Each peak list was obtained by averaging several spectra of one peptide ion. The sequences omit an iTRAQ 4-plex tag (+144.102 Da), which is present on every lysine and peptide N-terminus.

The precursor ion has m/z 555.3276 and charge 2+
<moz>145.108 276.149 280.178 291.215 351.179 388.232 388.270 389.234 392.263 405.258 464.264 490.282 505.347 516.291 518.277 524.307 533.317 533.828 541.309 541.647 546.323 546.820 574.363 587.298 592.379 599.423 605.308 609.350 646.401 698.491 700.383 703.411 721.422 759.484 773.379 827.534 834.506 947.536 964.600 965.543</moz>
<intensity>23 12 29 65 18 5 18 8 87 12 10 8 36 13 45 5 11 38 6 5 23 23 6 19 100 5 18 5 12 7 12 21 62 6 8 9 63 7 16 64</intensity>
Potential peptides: {"MIESLTK": 0.99}
Mods: only the fixed ones
Elemental formula: C43[13C]6H88N10[15N]2O14S
Monoisotopic mass: 1108.6406 Da
Explained intensity: 67%
Annotated peaks: y4 (592.379), y2 (392.263), y1 (291.215), y6 (834.506), y5 (721.422), b3 (518.277), y3 (505.347), whole tag (145.108), precursor-H2O^2 isotope (546.820), precursor-H2O^2 (546.323), y5-H2O (703.411), b4-H2O (587.298), b4 (605.308), b5-H2O (700.383), b1 (276.149), a3 (490.282), b2 (389.234), y4-H2O (574.363)

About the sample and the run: Sample from Plasmodium falciparum. Precursor fragmentation: HCD.